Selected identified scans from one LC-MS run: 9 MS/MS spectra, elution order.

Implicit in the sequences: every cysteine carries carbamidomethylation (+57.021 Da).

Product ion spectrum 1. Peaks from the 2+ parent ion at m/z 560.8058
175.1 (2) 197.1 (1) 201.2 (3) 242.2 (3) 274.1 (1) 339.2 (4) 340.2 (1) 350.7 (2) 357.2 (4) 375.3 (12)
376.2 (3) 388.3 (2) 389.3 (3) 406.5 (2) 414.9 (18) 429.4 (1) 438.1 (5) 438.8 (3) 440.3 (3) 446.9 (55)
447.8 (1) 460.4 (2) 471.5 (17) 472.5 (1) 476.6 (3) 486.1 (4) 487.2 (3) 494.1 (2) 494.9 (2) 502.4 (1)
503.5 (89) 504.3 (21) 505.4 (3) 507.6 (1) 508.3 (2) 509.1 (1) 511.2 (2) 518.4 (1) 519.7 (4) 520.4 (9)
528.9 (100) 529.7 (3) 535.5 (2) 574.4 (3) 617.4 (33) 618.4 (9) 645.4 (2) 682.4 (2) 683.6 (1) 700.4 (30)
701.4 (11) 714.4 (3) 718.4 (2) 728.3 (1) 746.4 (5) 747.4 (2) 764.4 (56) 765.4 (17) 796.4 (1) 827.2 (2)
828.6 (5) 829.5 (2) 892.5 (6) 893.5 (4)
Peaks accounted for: 175.1 y1 | 375.3 y3 | 617.4 y5 | 764.4 y6 | 892.5 y7 | 446.9 y7(2+) | 503.5 y8(2+) | 339.2 b3-18 | 201.2 a2 | 504.3 y4 or b4 | 376.2 y3+i | 618.4 y5+i | 765.4 y6+i | 893.5 y7+i
Best hit: DLKM[Oxidation]LETVR
ID confidence: 0.99
Alternative assignments: n/a
Monoisotopic mass: 1119.5958 Da; Mass error: +1.1 ppm

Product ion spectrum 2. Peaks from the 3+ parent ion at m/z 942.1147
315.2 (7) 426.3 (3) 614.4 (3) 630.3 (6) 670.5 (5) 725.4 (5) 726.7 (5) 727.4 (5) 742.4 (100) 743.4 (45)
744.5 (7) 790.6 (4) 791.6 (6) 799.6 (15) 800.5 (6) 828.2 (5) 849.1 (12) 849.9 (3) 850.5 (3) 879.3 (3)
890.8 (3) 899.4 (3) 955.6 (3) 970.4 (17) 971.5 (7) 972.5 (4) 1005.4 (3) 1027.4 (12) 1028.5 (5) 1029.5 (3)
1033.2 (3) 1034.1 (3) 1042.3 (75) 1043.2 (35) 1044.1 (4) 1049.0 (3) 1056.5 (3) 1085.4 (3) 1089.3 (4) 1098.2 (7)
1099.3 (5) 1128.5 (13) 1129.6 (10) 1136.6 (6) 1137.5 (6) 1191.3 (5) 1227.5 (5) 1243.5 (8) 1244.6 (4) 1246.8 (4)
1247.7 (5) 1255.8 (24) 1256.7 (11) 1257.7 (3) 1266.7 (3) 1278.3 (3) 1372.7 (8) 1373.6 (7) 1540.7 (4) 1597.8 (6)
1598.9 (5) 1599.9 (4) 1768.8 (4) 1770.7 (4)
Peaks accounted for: 315.2 y3 | 630.3 y5 | 1027.4 y9 | 1243.5 y11 | 1372.7 y12 | 1597.8 y14 | 799.6 y14(2+) | 1042.3 y18(2+) | 1278.3 y22(2+) | 742.4 b6 | 970.4 b8 | 1227.5 b10 | 614.4 b10(2+) | 849.1 b14(2+) | 899.4 b15(2+) | 1098.2 b19(2+) | 1191.3 b20(2+) | 1255.8 b21(2+) | 426.3 y4-18 | 725.4 b6-17 | 1128.5 y10 or y20(2+) | 743.4 b6+i | 971.5 b8+i | 1028.5 y9+i | 1244.6 y11+i | 1373.6 y12+i | 1598.9 y14+i
Best hit: LRYHGDPMPCPKEDTPNSVWEPAK
ID confidence: 0.99
Alternative assignments: n/a
Monoisotopic mass: 2823.3109 Da; Mass error: +4.0 ppm

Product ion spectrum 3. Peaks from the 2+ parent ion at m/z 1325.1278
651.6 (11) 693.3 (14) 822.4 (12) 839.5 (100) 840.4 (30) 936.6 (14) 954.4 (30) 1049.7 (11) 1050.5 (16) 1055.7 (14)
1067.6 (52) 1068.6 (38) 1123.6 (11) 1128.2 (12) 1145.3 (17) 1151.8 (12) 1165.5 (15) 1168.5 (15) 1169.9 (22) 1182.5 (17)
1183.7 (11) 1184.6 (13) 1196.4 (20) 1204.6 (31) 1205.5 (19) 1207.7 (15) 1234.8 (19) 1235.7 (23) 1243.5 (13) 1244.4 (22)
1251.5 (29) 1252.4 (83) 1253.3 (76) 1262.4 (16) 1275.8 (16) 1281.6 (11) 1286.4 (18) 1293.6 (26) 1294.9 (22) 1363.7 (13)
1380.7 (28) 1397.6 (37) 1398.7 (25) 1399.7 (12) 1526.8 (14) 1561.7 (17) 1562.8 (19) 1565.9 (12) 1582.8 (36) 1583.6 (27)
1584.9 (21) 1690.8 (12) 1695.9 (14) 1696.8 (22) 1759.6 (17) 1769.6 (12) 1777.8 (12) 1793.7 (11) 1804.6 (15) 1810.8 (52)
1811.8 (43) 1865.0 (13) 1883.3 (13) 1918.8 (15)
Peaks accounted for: 839.5 y7 | 954.4 y8 | 1067.6 y9 | 1182.5 y10 | 1397.6 y12 | 1204.6 y20(2+) | 1252.4 b10 | 1582.8 b13 | 1695.9 b14 | 1810.8 b15 | 822.4 y7-17 | 1050.5 y9-17 | 1165.5 y10-17 | 1293.6 y11-17 | 1380.7 y12-17 | 1235.7 b10-17 | 1793.7 b15-17 | 840.4 y7+i | 1068.6 y9+i | 1183.7 y10+i | 1253.3 b10+i | 1398.7 y12+i | 1583.6 b13+i | 1811.8 b15+i
Best hit: LKTQFNNNEYSQDLDAYNTKDK
ID confidence: 0.85
Alternative assignments: other, probability 0.15
Monoisotopic mass: 2648.2354 Da; Mass error: +2.1 ppm

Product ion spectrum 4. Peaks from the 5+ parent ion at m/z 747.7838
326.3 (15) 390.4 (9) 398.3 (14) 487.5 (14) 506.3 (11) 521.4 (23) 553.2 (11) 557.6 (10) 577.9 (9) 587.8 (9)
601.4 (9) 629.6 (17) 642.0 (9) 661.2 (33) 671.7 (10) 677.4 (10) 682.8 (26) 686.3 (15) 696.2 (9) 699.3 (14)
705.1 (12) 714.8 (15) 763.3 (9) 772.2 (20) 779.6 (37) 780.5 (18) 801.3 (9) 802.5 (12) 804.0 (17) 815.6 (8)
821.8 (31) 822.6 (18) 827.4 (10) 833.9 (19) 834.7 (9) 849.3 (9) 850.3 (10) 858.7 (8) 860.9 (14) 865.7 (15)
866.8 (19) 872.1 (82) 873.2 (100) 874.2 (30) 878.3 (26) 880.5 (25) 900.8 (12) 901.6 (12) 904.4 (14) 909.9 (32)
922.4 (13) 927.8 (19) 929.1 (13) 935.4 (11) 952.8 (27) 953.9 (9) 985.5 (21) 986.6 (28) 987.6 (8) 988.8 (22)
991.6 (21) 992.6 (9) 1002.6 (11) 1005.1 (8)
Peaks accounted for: 779.6 y7 | 880.5 y8 | 661.2 y18(3+) | 629.6 b10(2+) | 821.8 b14(2+) | 878.3 b15(2+) | 927.8 b16(2+) | 872.1 b23(3+) | 909.9 b24(3+) | 772.2 b13(2+) or b20(3+) | 780.5 y7+i
Best hit: LDRENISEYHLTAVIVDKDTGENLETPSSFTIK
ID confidence: 0.90
Alternative assignments: n/a
Monoisotopic mass: 3733.8687 Da; Mass error: +3.7 ppm

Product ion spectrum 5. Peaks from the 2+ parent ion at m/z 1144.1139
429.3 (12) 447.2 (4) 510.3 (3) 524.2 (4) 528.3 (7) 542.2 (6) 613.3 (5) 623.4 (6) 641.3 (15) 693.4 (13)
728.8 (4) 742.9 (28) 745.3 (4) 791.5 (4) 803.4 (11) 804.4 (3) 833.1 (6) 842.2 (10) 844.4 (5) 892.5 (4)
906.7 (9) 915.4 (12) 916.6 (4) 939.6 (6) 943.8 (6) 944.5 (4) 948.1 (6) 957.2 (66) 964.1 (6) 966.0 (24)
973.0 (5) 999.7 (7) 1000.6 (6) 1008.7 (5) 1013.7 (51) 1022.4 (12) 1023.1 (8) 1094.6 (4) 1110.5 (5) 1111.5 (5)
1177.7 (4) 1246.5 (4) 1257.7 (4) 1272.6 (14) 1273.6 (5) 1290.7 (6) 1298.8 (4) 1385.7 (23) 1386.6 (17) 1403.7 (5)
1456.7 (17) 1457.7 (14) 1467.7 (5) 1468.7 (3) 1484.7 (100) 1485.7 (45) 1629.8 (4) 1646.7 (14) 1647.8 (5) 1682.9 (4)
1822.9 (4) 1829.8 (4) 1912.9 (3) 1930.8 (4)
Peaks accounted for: 803.4 y7 | 1177.7 y10 | 1646.7 y14 | 528.3 b5 | 641.3 b6 | 1110.5 b10 | 1257.7 b11 | 1385.7 b12 | 693.4 b12(2+) | 1484.7 b13 | 742.9 b13(2+) | 1682.9 b15 | 842.2 b15(2+) | 1829.8 b16 | 915.4 b16(2+) | 966.0 b17(2+) | 1629.8 y14-17 | 510.3 b5-18 | 623.4 b6-18 | 1467.7 b13-17 | 906.7 b16-18(2+) | 1912.9 b17-18 | 957.2 b17-18(2+) | 613.3 a6 | 1456.7 a13 | 1013.7 y17-18(2+) or b18-18(2+) | 1022.4 y17(2+) or b18(2+) | 804.4 y7+i | 1111.5 b10+i | 1386.6 b12+i | 1468.7 b13-17+i | 1485.7 b13+i | 1647.8 y14+i
Best hit: SVGFHLPSREFQVPTFTIPK
ID confidence: 0.98
Alternative assignments: n/a
Monoisotopic mass: 2286.2161 Da; Mass error: -1.2 ppm

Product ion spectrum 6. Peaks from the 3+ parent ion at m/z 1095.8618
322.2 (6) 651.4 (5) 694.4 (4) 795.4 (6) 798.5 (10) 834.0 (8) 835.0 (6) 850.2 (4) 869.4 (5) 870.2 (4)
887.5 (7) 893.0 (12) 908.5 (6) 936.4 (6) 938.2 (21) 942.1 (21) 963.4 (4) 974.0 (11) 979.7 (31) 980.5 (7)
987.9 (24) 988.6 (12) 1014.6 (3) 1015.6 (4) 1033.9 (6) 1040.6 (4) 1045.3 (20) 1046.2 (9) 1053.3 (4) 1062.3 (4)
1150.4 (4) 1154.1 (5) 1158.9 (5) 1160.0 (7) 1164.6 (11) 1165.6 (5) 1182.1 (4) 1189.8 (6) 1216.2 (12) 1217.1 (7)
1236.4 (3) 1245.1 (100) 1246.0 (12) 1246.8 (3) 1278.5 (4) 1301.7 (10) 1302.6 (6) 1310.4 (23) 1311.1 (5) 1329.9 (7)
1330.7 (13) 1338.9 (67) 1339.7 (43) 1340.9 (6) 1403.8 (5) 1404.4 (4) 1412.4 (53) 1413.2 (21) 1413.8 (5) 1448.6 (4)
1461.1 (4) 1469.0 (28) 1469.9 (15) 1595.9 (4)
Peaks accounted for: 694.4 y5 | 795.4 y6 | 908.5 y7 | 979.7 y8 | 1164.6 y10 | 1301.7 y11 | 1448.6 y12 | 1595.9 y13 | 834.0 y14(2+) | 869.4 y15(2+) | 938.2 y16(2+) | 987.9 y17(2+) | 1045.3 y18(2+) | 1216.2 y21(2+) | 1245.1 y22(2+) | 1310.4 y23(2+) | 1338.9 y24(2+) | 893.0 y24(3+) | 1412.4 y25(2+) | 942.1 y25(3+) | 1469.0 y26(2+) | 798.5 b6 | 1154.1 b20(2+) | 1189.8 b21(2+) | 322.2 a2 | 980.5 y8+i | 1165.6 y10+i | 1302.6 y11+i
Best hit: WYLFGMGNEVDVHAAFFHGQALTNKNYR
ID confidence: 0.99
Alternative assignments: n/a
Monoisotopic mass: 3284.5614 Da; Mass error: +0.7 ppm

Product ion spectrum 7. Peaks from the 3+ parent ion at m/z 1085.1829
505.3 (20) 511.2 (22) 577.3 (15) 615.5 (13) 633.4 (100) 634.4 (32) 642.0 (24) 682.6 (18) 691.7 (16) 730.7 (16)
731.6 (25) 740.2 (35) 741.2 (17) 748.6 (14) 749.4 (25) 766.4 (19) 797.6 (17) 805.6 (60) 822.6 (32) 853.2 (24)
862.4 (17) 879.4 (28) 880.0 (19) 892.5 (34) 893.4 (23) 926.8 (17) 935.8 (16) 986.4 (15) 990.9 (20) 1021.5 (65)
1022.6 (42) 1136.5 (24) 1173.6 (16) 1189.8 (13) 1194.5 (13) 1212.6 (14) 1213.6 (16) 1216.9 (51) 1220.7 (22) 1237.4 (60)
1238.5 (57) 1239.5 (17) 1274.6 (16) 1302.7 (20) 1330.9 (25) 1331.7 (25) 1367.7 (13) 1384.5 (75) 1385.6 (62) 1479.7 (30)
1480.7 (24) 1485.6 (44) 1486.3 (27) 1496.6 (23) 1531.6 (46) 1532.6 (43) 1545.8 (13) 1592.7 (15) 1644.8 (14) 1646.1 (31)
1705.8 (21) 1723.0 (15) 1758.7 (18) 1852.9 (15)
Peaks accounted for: 633.4 y5 | 892.5 y8 | 1021.5 y9 | 511.2 y9(2+) | 1136.5 y10 | 1237.4 y11 | 1384.5 y12 | 1531.6 y13 | 766.4 y13(2+) | 1644.8 y14 | 879.4 y15(2+) | 986.4 y17(2+) | 1216.9 y22(2+) | 1330.9 y24(2+) | 1485.6 y27(2+) | 990.9 y27(3+) | 642.0 b12(2+) | 691.7 b13(2+) | 1496.6 b14 | 1723.0 b16 | 935.8 b17(2+) | 1367.7 y12-17 | 577.3 b5-17 | 1194.5 b11-17 | 853.2 b16-18(2+) | 805.6 b15(2+) or y7 | 822.6 b7 or y14(2+) | 634.4 y5+i | 893.4 y8+i | 1022.6 y9+i | 1238.5 y11+i | 1385.6 y12+i | 1532.6 y13+i
Best hit: QRPPDLDTSSNAVDLLFFTDESGDSRGWK
ID confidence: 0.99
Alternative assignments: n/a
Monoisotopic mass: 3252.5323 Da; Mass error: -1.7 ppm

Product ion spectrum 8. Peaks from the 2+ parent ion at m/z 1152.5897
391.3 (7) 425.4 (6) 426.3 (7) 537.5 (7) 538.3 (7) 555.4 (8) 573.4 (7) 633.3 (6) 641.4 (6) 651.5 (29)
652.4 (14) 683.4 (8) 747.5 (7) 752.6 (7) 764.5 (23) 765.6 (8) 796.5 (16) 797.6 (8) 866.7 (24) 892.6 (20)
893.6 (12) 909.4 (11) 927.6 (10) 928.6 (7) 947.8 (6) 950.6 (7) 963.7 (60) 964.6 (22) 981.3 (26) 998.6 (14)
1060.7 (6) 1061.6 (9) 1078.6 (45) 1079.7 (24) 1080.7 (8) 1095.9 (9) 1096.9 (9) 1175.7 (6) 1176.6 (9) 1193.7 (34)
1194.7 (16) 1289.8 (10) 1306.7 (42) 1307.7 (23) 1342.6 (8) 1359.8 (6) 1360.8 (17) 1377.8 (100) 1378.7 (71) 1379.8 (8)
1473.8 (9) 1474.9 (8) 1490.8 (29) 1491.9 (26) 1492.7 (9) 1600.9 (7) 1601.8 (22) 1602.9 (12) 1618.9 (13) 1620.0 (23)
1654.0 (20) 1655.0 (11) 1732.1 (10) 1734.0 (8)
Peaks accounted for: 537.5 y4 | 651.5 y5 | 764.5 y6 | 892.6 y7 | 963.7 y8 | 1078.6 y9 | 1193.7 y10 | 1306.7 y11 | 1377.8 y12 | 1490.8 y13 | 1618.9 y14 | 1732.1 y15 | 866.7 y15(2+) | 981.3 y17(2+) | 573.4 b5 | 927.6 b8 | 998.6 b9 | 1654.0 b15 | 633.3 y5-18 | 747.5 y6-17 | 1060.7 y9-18 | 1061.6 y9-17 | 1175.7 y10-18 | 1176.6 y10-17 | 1289.8 y11-17 | 1359.8 y12-18 | 1360.8 y12-17 | 1473.8 y13-17 | 1600.9 y14-18 | 1601.8 y14-17 | 555.4 b5-18 | 796.5 b7-18 | 652.4 y5+i | 765.6 y6+i | 893.6 y7+i | 928.6 b8+i | 964.6 y8+i | 1079.7 y9+i | 1194.7 y10+i | 1307.7 y11+i | 1378.7 y12+i | 1474.9 y13-17+i | 1491.9 y13+i | 1602.9 y14-17+i | 1655.0 b15+i
Best hit: ITENDIQIALDDAKINFNEK
ID confidence: 0.99
Alternative assignments: n/a
Monoisotopic mass: 2303.1645 Da; Mass error: +0.1 ppm

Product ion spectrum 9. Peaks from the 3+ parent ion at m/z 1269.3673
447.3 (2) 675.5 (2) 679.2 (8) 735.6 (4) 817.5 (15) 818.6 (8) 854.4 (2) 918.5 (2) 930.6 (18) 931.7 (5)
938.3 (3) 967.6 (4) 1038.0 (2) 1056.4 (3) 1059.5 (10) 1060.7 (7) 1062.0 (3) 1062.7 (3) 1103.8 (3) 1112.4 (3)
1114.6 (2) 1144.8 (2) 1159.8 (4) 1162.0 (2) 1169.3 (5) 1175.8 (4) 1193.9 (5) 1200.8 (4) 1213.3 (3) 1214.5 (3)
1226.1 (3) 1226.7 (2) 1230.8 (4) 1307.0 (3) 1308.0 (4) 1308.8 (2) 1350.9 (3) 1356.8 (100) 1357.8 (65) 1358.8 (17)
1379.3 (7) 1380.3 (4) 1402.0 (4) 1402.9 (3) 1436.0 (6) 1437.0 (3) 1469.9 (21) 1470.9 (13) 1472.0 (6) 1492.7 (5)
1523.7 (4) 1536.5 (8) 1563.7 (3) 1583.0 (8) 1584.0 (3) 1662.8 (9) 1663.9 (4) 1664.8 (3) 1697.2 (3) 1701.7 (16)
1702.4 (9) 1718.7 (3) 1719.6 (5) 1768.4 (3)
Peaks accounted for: 817.5 y7 | 930.6 y8 | 1059.5 y9 | 1356.8 y12 | 1469.9 y13 | 735.6 y13(2+) | 1583.0 y14 | 1350.9 y24(2+) | 1379.3 y25(2+) | 1436.0 y26(2+) | 1701.7 y31(2+) | 1563.7 b15 | 1662.8 b16 | 1169.3 b22(2+) | 918.5 b9-18 | 818.6 y7+i | 931.7 y8+i | 1357.8 y12+i | 1470.9 y13+i | 1584.0 y14+i | 1663.9 b16+i
Best hit: AVSM[Oxidation]PSFSILGSDVRVPSYTLILPSLELPVLHVPR
ID confidence: 0.99
Alternative assignments: n/a
Monoisotopic mass: 3805.0852 Da; Mass error: -1.3 ppm

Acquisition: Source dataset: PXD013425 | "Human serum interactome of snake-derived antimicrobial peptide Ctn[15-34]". Sample organism: Homo sapiens. Peptides were produced with trypsin as the protease. Data were collected with CID fragmentation on LTQ Orbitrap Velos. Low-resolution MS/MS; allow 0.5 m/z on fragment masses.